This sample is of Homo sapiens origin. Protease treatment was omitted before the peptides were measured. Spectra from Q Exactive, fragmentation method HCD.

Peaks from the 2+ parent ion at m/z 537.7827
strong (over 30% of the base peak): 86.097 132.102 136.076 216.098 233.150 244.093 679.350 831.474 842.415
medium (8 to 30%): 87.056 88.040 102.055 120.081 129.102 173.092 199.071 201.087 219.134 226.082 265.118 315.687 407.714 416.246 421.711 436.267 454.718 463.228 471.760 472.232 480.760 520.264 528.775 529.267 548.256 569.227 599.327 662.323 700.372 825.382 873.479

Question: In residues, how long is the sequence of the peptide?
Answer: Residue count: 9.

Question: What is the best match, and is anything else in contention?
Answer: NEGKHLYTL (confidence 0.99)

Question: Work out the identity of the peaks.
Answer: L/I immonium (86.097), a1 (87.056), E immonium (102.055), y1 (132.102), Y immonium (136.076), a2 (216.098), b2-H2O (226.082), y2 (233.150), b2 (244.093), int. YT (265.118), b7 2+ (421.711), int. GKHL (436.267), b8-H2O 2+ (463.228), y8-H2O 2+ (471.760), b8 2+ (472.232), y8 2+ (480.760), precursor-H2O 2+ (528.775), precursor-NH3 2+ (529.267), b5-H2O (548.256), b6-NH3 (662.323), b6 (679.350), b7-NH3 (825.382), y7 (831.474), b7 (842.415)

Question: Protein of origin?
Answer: Small ribosomal subunit protein RACK1 (RACK1, P63244), residues 222 to 230.